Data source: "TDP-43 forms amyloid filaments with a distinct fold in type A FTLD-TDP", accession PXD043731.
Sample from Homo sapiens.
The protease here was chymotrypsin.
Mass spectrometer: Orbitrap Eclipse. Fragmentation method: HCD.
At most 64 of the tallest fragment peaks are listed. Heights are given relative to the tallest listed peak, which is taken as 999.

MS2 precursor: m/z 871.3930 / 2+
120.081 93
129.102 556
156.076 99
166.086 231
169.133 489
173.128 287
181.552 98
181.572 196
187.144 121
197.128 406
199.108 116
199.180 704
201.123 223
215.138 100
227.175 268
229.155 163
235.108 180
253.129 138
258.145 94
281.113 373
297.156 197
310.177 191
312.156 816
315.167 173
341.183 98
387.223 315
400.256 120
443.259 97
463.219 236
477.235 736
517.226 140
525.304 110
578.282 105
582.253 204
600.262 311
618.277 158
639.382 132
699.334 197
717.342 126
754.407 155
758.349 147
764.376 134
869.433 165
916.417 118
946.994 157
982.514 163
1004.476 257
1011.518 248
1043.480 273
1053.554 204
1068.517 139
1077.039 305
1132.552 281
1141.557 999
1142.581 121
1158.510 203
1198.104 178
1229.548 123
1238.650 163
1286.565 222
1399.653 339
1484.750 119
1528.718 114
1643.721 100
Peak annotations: 120.081 (Imm-F); 166.086 (y1); 173.128 (a2); 201.123 (b2); 258.145 (b3); 281.113 (y2); 477.235 (y4); 578.282 (y5); 600.262 (b7-H2O); 618.277 (b7); 699.334 (b8-H2O); 717.342 (b8)
Sequence: TVGSDSAVTSSGDTPVDF
Est. probability: 0.90
Theoretical neutral mass: 1740.7690 Da | Error: +1.4 ppm | Cleavages seen: 8 of 17 | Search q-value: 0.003 | Protein: Fascin (FSCN1, Q16658) | Location: 434-451 | Precursor neutral mass: 1740.771 Da | Residues whose order the peaks leave open: T1-V2, S4-A7, T9-D13, P15-V16